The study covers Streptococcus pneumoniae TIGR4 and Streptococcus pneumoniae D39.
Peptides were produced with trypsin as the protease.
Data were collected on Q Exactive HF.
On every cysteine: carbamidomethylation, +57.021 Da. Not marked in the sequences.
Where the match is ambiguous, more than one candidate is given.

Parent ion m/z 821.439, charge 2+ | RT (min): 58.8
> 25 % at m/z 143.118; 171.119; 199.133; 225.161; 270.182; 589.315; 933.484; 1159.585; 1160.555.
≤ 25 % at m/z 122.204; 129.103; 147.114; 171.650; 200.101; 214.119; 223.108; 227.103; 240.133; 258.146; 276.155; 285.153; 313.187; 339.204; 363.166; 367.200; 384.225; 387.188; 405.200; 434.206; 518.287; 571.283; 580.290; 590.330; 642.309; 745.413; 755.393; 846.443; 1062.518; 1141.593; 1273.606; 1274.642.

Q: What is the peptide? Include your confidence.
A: AVVVNPESTGVAIEEK
Chance of being right: 99%

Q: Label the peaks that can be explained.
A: 270.182: b3; 1159.585: y11; 143.118: a2; 589.315: y5; 933.484: y9; 745.413: y7; 227.103: int. PE; 313.187: int. VVN; 571.283: y11-H2O++; 387.188: y3-H2O; 846.443: y8; 1062.518: y10; 258.146: y2-H2O; 1273.606: y12; 518.287: y4; 276.155: y2; 580.290: y11++; 405.200: y3; 129.103: y1-H2O; 1141.593: y11-H2O; 147.114: y1; 214.119: int. VN